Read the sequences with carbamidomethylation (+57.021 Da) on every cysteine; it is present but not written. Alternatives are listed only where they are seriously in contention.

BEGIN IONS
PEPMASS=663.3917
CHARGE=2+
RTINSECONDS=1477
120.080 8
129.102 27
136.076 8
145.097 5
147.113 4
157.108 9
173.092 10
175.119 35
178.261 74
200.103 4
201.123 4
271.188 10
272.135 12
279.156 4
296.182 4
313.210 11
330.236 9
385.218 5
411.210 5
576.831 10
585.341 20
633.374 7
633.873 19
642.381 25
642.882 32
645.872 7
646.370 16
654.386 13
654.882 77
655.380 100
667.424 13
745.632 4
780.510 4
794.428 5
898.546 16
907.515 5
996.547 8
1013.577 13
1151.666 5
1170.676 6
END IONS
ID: RRDLAQALINR
Certainty: strong, 90%
Calculated mass: 1324.7688 Da | Intensity explained: 54% | Bonds covered: 4 of 10 | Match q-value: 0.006 | Protein's organism: Homo sapiens | Precursor neutral mass: 1324.769 Da
Peaks accounted for:
175.119,y1
898.546,y8
1013.577,y9
585.341,y10²⁺
313.210,b2
1151.666,b10
157.108,y1-H2O
272.135,y2-NH3
385.218,y3-NH3
996.547,y9-NH3
576.831,y10-NH3²⁺
296.182,b2-NH3
411.210,b3-NH3
794.428,b7-NH3
907.515,b8-NH3
654.386,precursor-H2O²⁺
654.882,precursor-NH3²⁺
655.380,precursor-NH3²⁺+i

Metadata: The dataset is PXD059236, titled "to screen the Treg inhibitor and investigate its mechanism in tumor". Sampled organism(s): Homo sapiens. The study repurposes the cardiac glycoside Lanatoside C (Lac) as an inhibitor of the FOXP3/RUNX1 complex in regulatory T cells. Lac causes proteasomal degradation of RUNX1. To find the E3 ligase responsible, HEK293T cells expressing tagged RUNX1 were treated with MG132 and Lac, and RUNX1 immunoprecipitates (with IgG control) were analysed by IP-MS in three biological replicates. Sample details: strain: HEK293T expressing RUNX1-Clu-Myc; genotype: overexpression of RUNX1-Clu-Myc; treatment: MG132 then Lanatoside C; dose: MG132 5 µM; time: MG132 1 h, then Lanatoside C 6 h. Digestion of the proteins employed trypsin. Fragment spectra were generated by HCD and measured on Orbitrap Fusion Lumos.